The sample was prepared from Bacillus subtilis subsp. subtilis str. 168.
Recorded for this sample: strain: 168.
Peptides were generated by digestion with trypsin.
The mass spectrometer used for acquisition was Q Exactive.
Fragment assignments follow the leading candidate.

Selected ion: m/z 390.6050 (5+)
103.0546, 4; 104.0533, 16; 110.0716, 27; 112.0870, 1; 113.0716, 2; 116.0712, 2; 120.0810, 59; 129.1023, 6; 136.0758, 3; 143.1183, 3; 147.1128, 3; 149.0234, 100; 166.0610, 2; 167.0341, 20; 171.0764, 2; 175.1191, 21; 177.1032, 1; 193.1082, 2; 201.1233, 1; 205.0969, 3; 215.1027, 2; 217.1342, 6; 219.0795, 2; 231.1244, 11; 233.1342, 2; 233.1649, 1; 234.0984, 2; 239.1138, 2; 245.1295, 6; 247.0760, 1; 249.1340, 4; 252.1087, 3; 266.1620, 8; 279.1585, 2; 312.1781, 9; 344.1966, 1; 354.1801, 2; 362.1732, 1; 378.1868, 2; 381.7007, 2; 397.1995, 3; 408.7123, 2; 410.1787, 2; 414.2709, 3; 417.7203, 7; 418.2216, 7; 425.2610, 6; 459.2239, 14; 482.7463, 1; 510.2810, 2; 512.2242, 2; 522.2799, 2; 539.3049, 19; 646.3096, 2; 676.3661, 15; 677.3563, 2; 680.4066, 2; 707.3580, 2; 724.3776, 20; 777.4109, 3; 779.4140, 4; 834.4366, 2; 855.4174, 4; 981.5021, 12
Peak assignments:
imm(M): 104.0533
imm(H): 110.0716
imm(R-NH3): 112.0870
imm(F): 120.0810
y1: 175.1191
int. FG-CO: 177.1032
int. FG: 205.0969
int. VD: 215.1027
int. PF-CO: 217.1342
int. DM-CO: 219.0795
int. TH: 239.1138
int. PF: 245.1295
int. DM: 247.0760
b2-NH3: 249.1340
int. HN: 252.1087
b2: 266.1620
y2: 312.1781
int. PFV: 344.1966
b6-NH3^2: 354.1801
int. FVD: 362.1732
y7-H2O^2: 408.7123
int. GTHN: 410.1787
y7^2: 417.7203
y7^2 isotope: 418.2216
y3: 425.2610
int. PFVD: 459.2239
y8-NH3^2: 482.7463
b4: 510.2810
y4-NH3: 522.2799
y4: 539.3049
y5: 676.3661
b6-NH3: 707.3580
b6: 724.3776
y6: 777.4109
y7: 834.4366
b7: 855.4174
y8: 981.5021
ID: KHPFVDMIFGTHNIHR (secure)
Molecular formula: C89H133N27O21S; Calculated mass: 1947.9890 Da; Precursor mass error: -0.2 ppm; Matched intensity: 61%; Bonds covered: 12 of 15; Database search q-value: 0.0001; Protein match: tRNA-2-methylthio-N(6)-dimethylallyladenosine synthase (miaB, O31778); Protein positions: 159-174; Neutral mass: 1947.989 Da; Order not fixed by the main ion series: K1-H2, P3-F4, V5-D6